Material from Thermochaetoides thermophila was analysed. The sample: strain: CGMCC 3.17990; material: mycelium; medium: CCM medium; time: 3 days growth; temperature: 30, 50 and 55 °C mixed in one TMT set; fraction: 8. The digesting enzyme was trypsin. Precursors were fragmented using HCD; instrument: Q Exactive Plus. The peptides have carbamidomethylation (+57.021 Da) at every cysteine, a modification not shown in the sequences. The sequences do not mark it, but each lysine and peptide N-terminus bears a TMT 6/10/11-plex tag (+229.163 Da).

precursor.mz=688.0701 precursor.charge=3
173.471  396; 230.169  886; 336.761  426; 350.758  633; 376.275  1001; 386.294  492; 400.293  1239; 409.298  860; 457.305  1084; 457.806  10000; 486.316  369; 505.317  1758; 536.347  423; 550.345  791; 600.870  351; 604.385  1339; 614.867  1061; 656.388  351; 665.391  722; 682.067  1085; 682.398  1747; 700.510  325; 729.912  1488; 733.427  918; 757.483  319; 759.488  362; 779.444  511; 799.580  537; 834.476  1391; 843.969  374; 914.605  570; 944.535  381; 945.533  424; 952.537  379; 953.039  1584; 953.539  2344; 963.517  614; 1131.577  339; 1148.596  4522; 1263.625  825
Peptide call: KIVN(+0.98)GQETEVEK
Estimated confidence: firm
Modifications: deamidation on N4; Formula: C82[13C]12H159N18[15N]3O29; Calculated monoisotopic mass: 2061.1926 Da; Intensity explained: 78%; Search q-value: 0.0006; Protein: AMP-dependent synthetase/ligase domain-containing protein (CTHT_0030170, G0S3P9); Protein positions: 89-100; Taxon: Chaetomium thermophilum; Stretches of unproven order: K1-I2
Annotated peaks: 457.806 is b4²⁺; 1148.596 is y8; 505.317 is y2; 682.398 is parent-NH3³⁺; 729.912 is b9²⁺; 834.476 is y5; 604.385 is y3; 400.293 is b3²⁺; 682.067 is parent-H2O³⁺; 614.867 is b7²⁺; 376.275 is y1; 733.427 is y4; 230.169 is intact tag; 1263.625 is y9; 550.345 is b6²⁺; 665.391 is b8²⁺; 350.758 is b2²⁺; 963.517 is y6; 914.605 is b4; 799.580 is b3; 779.444 is b10²⁺; 843.969 is b11²⁺; 486.316 is b5²⁺; 656.388 is b8-H2O²⁺; 1131.577 is y8-NH3; 700.510 is b2